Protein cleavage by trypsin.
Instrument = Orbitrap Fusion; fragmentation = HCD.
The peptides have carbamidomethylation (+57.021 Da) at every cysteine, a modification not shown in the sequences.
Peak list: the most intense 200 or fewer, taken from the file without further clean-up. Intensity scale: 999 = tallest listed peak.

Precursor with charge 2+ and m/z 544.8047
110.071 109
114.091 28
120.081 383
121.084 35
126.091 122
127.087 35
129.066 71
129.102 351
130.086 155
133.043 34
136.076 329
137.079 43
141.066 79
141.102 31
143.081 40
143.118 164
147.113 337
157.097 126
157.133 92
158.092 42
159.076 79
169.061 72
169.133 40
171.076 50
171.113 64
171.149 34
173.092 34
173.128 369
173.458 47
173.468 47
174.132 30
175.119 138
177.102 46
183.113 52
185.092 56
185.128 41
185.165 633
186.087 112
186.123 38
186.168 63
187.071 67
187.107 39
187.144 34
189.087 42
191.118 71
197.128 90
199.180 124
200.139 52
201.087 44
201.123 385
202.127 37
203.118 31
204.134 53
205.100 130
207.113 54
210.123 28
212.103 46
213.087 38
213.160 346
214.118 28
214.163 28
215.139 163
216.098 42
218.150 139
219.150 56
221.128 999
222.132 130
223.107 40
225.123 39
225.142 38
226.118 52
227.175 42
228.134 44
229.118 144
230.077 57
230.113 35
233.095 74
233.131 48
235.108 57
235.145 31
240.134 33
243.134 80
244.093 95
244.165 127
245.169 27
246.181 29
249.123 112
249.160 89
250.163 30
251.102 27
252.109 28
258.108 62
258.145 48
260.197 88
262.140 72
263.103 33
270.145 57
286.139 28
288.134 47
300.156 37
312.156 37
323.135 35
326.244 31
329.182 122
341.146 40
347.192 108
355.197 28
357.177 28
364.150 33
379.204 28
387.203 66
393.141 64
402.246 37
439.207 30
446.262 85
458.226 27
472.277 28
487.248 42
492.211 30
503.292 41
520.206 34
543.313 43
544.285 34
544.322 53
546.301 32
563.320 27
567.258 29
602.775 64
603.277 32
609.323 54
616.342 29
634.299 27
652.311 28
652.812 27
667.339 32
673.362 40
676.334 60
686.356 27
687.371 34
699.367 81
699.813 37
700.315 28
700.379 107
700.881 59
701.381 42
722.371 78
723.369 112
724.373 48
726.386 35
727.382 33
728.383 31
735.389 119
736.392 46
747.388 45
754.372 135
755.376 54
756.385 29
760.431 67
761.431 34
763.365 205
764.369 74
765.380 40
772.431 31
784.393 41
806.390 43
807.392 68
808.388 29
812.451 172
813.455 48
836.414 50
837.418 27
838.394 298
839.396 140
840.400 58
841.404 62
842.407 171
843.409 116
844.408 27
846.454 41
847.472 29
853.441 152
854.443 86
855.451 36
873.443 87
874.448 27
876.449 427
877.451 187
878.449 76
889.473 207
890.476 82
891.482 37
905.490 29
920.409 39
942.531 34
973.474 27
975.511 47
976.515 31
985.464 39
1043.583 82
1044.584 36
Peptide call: IVLSGM[Oxidation]VEPK
Posterior probability: 99%
Also possible: none in contention
Modified residues: oxidation on M6; Formula: C48H85N11O15S; Error: +0.1 ppm; Matched intensity: 22%; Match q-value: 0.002; Observed mass: 1087.595 Da
Fragment annotation: 147.113: y1, 244.165: y2, 472.277: y4, 676.334: y6, 763.365: y7, 876.449: y8, 975.511: y9, 213.160: b2, 326.244: b3, 129.102: y1-H2O, 130.086: y1-NH3, 355.197: y3-H2O, 699.367: y7-CH4SO, 812.451: y8-CH4SO, 185.165: a2, 186.168: a2 isotope, 214.163: b2 isotope, 245.169: y2 isotope, 764.369: y7 isotope, 765.380: y7 2nd isotope, 813.455: y8-CH4SO isotope, 877.451: y8 isotope, 878.449: y8 2nd isotope, 976.515: y9 isotope